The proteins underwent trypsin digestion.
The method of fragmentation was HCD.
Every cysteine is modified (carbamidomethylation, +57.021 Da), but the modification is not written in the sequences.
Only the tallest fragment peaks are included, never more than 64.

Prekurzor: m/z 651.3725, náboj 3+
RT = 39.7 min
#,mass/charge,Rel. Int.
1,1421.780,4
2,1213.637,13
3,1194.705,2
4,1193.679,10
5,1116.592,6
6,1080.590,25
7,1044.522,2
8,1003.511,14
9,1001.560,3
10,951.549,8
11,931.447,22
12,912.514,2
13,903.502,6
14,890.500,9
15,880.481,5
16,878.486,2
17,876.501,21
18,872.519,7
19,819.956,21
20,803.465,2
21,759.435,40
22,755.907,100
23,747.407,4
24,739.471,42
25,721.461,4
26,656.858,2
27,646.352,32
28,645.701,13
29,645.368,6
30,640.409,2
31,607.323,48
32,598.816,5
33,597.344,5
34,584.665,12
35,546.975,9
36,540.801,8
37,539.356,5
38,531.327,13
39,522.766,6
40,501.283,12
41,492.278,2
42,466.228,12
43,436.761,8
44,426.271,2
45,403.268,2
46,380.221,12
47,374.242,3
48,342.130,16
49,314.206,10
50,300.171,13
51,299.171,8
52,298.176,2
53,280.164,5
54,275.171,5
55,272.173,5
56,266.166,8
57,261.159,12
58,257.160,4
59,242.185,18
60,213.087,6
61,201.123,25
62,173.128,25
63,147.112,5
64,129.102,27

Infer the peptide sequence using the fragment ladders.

Neutral precursor mass: 1951.096 Da, from m/z 651.3725 at charge 3+.

y series read C-terminus first; origin at water plus a proton (19.018):
y1 147.112: +128.094 = K
y2 275.171: +128.059 = Q
y3 403.268: +128.097 = K
y4 531.327: +128.059 = Q
y5 646.352: +115.025 = D
y6 759.435: +113.083 = L/I
y7 872.519: +113.084 = L/I
y8 1001.560: +129.041 = E
y9 1116.592: +115.032 = D
y10 1213.637: +97.045 = P
Remaining mass between the last y ion and MH+: 738.47 = an open gap

b fragments, read from the N-terminus, starting with one proton (1.007):
b2 201.123: +200.116 = perhaps L/I + S, or T + V (order unknown)
b3 314.206: +113.083 = L/I
b5 539.356: +225.150 = perhaps K + P (order unknown)
b6 640.409: +101.053 = T
b7 739.471: +99.062 = V
b9 951.549: +212.078 = perhaps D + P (order unknown)
b10 1080.590: +129.041 = E
b11 1193.679: +113.089 = L/I
b13 1421.780: +228.101 = perhaps D + L/I, or E + V, or M + P, or N + N (order unknown)

Putting the steps together: [200.116 Da]L[225.150 Da]TVPDELLDQKQK. This is not a full sequence. L stands for leucine or isoleucine, which have the same mass.

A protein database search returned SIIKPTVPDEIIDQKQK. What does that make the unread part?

200.116 = SI (calculated 200.116)
225.150 = KP (calculated 225.148)
Peptide mass: 1951.099 Da (calculated).

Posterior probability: 99%
Fragment ions: 129.102 -> y1-H2O | 147.112 -> y1 | 173.128 -> a2 | 201.123 -> b2 | 213.087 -> PD internal | 242.185 -> IK internal | 257.160 -> y2-H2O | 266.166 -> y4++ | 275.171 -> y2 | 280.164 -> PTV-H2O internal | 298.176 -> PTV internal | 314.206 -> b3 | 342.130 -> PDE internal | 380.221 -> y6++ | 403.268 -> y3 | 426.271 -> KPTV internal | 436.761 -> y7++ | 492.278 -> y8-H2O++ | 501.283 -> y8++ | 531.327 -> y4 | 539.356 -> b5 | 540.801 -> b10++ | 546.975 -> y14+++ | 584.665 -> y15+++ | 597.344 -> b11++ | 598.816 -> y10-NH3++ | 607.323 -> y10++ | 640.409 -> b6 | 645.368 -> prec-H2O+++ | 645.701 -> prec-NH3+++ | 646.352 -> y5 | 656.858 -> y11++ | 721.461 -> b7-H2O | 739.471 -> b7 | 755.907 -> y13++ | 759.435 -> y6 | 819.956 -> y14++ | 872.519 -> y7 | 876.501 -> y15++ | 903.502 -> b16++ | 951.549 -> b9 | 1001.560 -> y8 | 1080.590 -> b10 | 1116.592 -> y9 | 1193.679 -> b11 | 1213.637 -> y10 | 1421.780 -> b13